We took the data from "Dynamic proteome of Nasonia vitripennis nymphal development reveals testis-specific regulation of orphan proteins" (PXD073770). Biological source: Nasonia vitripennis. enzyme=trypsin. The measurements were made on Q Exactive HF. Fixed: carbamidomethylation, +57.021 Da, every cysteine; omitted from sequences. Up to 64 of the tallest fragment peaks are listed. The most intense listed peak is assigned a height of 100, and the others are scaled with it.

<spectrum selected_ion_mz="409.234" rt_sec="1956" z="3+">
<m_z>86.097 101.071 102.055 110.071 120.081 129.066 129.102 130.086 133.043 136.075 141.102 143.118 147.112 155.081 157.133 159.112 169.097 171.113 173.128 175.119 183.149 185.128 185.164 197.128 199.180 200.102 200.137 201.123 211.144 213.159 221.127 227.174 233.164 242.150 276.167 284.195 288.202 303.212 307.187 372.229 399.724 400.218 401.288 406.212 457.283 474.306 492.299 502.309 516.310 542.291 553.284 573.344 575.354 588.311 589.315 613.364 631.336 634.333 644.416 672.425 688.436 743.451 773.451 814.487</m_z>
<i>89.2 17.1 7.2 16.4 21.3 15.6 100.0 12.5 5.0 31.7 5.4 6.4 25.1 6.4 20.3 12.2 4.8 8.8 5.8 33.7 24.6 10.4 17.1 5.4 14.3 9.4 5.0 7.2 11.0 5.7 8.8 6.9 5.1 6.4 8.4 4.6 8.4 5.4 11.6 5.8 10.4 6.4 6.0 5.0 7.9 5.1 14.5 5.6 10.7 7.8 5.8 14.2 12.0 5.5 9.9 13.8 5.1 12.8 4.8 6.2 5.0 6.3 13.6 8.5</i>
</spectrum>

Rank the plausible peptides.
* KAGVGEAPDIIR: secure, 99%

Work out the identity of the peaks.
175.119 y(1)+, 288.202 y(2)+, 401.288 y(3)+, 516.310 y(4)+, 613.364 y(5)+, 307.187 y(5)++, 200.137 b(2)+, 542.291 b(6)+, 120.081 b(3)-H2O++, 86.097 immonium L/I, 102.055 immonium E
Probable second peptide in the scan: GAALVAAVAAQKR/3 at m/z 409.25, with 129.066 b(2)+, 200.102 b(3)+, 303.212 y(2)+, 502.309 y(4)+, 573.344 y(5)+, 743.451 y(7)+, 814.487 y(8)+